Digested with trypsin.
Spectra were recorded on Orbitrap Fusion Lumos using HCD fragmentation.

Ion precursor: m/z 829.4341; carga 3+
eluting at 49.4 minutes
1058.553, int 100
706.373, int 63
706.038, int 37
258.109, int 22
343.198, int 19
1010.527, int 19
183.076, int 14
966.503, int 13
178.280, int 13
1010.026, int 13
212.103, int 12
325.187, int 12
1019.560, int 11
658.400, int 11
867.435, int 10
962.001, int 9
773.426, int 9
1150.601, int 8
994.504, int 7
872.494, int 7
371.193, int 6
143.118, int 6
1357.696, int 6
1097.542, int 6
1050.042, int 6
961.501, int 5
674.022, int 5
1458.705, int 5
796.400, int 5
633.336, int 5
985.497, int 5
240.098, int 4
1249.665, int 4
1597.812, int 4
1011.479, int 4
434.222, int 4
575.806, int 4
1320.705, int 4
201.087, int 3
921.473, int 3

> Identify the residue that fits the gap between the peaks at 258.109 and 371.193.
The gap amounts to 113.084; the matching residue is leucine or isoleucine (L/I) at residue mass 113.084.

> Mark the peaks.
y19++	1058.553
b3	258.109
a4	343.198
y18++ isotope	1010.527
b2-H2O	183.076
y18++	1010.026
internal GPAV	325.187
y8	1019.560
y5	658.400
y17++ isotope	962.001
y6	773.426
y9	1150.601
y7	872.494
b4	371.193
y17++	961.501
b3-H2O	240.098
y10	1249.665
y13	1597.812
y9++	575.806
y11	1320.705
b2	201.087

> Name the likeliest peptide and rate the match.
EAGIPPGPAVNYAVMFVDNRIQK - 99%

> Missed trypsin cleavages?
1 skipped, after R20.